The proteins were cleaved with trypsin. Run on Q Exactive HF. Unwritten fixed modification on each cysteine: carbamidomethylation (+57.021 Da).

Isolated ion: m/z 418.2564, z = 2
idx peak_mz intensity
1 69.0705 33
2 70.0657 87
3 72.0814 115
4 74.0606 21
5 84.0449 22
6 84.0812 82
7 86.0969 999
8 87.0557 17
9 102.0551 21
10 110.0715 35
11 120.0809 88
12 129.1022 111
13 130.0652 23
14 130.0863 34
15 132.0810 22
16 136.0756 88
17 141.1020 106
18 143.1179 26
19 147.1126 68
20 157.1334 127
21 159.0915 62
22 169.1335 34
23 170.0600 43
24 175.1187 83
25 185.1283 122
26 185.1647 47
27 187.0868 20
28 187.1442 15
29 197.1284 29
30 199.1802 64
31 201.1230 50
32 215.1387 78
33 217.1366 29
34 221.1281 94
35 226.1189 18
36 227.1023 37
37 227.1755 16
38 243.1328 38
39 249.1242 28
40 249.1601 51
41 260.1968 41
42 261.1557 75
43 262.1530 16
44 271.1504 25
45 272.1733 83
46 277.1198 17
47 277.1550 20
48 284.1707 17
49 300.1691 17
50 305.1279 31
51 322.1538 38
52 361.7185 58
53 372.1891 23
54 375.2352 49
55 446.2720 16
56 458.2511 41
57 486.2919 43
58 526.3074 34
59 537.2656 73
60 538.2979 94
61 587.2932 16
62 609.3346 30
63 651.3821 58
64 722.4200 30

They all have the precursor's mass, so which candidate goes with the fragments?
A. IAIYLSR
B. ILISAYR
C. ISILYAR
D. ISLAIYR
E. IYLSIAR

Option: A; peptide: IAIYLSR.

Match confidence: very strong, 99%
Fragment assignments:
mz,ion
86.0969,imm L/I
136.0756,imm Y
157.1334,a2
175.1187,y1
185.1283,b2
201.1230,internal LS
249.1601,internal IY-CO
262.1530,y2
277.1550,internal IY
375.2352,y3
538.2979,y4
651.3821,y5
722.4200,y6